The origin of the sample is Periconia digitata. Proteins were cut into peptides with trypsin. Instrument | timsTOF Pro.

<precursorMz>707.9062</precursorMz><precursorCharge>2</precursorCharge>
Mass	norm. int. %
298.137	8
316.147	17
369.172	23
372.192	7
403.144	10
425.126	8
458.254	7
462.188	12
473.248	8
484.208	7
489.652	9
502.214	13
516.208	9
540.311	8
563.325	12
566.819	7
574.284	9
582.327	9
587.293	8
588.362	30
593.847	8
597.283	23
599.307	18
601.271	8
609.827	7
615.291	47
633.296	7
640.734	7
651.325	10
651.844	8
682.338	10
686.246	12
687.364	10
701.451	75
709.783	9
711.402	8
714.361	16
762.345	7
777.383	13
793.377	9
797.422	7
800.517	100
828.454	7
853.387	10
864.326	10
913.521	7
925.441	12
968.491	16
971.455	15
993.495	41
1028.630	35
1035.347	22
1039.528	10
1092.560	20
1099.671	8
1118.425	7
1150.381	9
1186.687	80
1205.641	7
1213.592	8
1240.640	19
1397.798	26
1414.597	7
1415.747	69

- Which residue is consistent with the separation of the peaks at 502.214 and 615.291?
  With a residue mass of 113.084, leucine or isoleucine (L/I) matches the gap of 113.077.

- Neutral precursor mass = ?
  M = (m/z − 1.00728) × 2 = 1413.798 Da.

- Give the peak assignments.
  y6	588.362
y7 +L	701.451
y8 +V	800.517
y10 +DL	1028.630
y11 +A	1099.671
y12 +S	1186.687
y12²⁺	593.847
b3 +VES	316.147
b5 +AD	502.214
b6 +L	615.291
b7 +V	714.361
b3-H2O	298.137
b4-H2O	369.172
b5-H2O	484.208
b6-H2O	597.283
internal ESAD	403.144

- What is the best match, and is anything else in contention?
  VESADLVLSIGAIK
Estimated probability: 0.99

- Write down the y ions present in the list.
  y6, y7, y8, y10, y11 and y12.

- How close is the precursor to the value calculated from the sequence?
  Theoretical m/z = 707.9112, thus error = -7.1 ppm.

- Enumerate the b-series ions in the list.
  b3, b5, b6 and b7.

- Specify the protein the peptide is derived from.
  Pyruvate decarboxylase (PDIGIT_LOCUS11556, A0A9W4UQC2), residues 285 to 298.